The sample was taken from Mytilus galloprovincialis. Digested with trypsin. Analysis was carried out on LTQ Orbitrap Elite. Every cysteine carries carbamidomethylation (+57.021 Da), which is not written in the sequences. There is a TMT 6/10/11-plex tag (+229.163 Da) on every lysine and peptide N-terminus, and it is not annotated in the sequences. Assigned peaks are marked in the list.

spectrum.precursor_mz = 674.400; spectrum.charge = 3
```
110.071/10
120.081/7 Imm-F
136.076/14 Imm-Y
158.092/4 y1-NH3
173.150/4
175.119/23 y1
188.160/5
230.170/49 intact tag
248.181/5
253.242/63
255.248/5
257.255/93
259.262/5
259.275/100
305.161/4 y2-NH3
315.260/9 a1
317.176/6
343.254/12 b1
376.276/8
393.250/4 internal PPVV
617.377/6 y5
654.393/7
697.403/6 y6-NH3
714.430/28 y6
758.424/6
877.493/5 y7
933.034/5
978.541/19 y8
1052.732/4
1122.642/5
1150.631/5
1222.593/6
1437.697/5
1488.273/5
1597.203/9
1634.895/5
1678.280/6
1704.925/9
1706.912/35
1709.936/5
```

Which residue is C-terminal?
It is arginine (R).

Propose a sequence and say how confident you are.
LVKEDTYPPVVFR 99%

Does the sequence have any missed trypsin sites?
1 altogether: after K3.